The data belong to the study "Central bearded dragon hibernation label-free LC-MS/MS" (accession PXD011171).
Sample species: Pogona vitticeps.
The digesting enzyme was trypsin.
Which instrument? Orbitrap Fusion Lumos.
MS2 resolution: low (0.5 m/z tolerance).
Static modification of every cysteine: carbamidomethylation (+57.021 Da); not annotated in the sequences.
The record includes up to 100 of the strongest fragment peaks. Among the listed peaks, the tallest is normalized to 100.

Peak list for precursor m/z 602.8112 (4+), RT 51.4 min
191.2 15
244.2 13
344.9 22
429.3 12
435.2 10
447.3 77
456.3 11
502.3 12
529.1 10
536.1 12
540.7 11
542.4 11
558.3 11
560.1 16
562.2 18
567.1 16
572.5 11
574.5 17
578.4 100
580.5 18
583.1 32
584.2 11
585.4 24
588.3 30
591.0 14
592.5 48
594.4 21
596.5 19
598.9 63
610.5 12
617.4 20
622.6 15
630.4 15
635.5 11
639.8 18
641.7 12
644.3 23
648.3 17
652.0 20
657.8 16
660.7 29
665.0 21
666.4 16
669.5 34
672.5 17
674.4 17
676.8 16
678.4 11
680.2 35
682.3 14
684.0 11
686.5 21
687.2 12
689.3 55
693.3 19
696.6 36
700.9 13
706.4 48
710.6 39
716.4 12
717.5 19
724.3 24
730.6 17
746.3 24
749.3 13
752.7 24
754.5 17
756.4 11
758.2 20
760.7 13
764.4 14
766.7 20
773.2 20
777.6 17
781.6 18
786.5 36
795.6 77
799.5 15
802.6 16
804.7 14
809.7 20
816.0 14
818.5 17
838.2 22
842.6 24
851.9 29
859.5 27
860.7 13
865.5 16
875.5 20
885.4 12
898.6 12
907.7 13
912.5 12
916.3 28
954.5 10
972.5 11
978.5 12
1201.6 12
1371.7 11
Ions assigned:
447.3	y4
578.4	y5
706.4	y6
588.3	y11^2
809.7	y15^2
435.2	b4
678.4	b6
617.4	b11^2
710.6	b13^2
795.6	b15^2
851.9	b16^2
916.3	b17^2
429.3	y4-18
689.3	y6-17
786.5	b15-18^2
191.2	a2
972.5	y9-17 or b18-18^2
Shortlist:
1. AFSEDKLKEGQSVIGLQMGTNR, probability 99%
Modified residues: none; Elemental formula: C102H170N30O35S; Calculated monoisotopic mass: 2407.2166 Da; Precursor error: -0.4 ppm; Explained intensity: 29%; Cleavages seen: 9 of 21; Organism: Pogona vitticeps; Neutral mass: 2407.216 Da